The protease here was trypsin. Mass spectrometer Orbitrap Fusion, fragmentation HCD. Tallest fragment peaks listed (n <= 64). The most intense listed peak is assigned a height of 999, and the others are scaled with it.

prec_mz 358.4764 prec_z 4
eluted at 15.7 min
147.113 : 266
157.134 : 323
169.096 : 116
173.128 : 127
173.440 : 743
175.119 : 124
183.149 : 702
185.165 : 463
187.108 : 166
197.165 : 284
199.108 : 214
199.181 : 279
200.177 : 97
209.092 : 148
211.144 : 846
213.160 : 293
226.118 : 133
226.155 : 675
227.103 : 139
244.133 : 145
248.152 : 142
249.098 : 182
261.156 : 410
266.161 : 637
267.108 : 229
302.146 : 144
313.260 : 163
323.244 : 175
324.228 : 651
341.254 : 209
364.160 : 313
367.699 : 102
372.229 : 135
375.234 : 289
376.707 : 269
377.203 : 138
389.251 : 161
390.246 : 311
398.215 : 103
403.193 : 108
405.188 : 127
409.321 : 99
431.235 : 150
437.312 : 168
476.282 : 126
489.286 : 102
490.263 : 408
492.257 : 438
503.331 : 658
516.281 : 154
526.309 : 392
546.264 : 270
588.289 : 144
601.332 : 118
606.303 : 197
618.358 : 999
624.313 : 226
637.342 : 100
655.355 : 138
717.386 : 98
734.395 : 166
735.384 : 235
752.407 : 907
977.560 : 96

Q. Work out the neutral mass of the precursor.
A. 1429.876 Da = 4 × (m/z − 1.00728).

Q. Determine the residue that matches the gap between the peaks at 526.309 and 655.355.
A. Difference 129.046, in line with glutamate (E) (residue mass 129.043).

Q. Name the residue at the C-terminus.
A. K, that is, lysine.

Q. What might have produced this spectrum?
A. KVLLPKPEHKNK
Certainty: high, 99%
Other contenders: none in contention

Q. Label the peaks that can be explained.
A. 147.113 -> y1, 200.177 -> a2, 211.144 -> b2-NH3, 244.133 -> y2-NH3, 261.156 -> y2, 313.260 -> a3, 323.244 -> b3-H2O, 324.228 -> b3-NH3, 341.254 -> b3, 364.160 -> internal-PEH, 367.699 -> y6-H2O++, 372.229 -> y3-NH3, 376.707 -> y6++, 389.251 -> y3, 437.312 -> b4-NH3, 489.286 -> y8++, 492.257 -> internal-KPEH, 526.309 -> y4, 606.303 -> internal-PEHKN, 637.342 -> y5-H2O, 655.355 -> y5, 734.395 -> y6-H2O, 735.384 -> y6-NH3, 752.407 -> y6, 977.560 -> y8

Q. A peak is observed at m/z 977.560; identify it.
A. mz=977.560; ion=y8; description=the last 8 residues (PKPEHKNK), charge 1+